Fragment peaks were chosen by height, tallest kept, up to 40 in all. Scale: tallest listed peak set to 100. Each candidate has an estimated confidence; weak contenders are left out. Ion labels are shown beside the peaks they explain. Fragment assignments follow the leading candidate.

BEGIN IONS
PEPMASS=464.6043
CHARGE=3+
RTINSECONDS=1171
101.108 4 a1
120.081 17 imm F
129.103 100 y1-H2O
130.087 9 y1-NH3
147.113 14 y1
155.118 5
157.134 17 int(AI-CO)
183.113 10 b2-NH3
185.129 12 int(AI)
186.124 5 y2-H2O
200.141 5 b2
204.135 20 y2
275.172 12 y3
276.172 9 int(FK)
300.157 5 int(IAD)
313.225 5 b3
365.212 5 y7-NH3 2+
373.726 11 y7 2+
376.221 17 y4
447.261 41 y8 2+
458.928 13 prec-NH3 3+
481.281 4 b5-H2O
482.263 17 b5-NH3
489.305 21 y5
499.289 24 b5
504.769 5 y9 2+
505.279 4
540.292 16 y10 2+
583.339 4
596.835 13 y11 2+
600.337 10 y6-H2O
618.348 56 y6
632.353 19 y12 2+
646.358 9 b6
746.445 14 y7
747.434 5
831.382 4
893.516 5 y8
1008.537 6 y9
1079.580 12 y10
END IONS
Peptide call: KAIADFKELTAGK
P(correct): 99%
Next best: n/a
PTMs: none | Precursor mass error: +6.5 ppm | Share of listed intensity explained: 96% | Observed mass: 1390.791 Da | Order not fixed by the main ion series: none

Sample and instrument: Organisms in this study: Nitratidesulfovibrio vulgaris str. Hildenborough and Methanococcus maripaludis S2. Cleavage enzyme: trypsin. Instrument used: Orbitrap Exploris 480. Fragmentation used: HCD.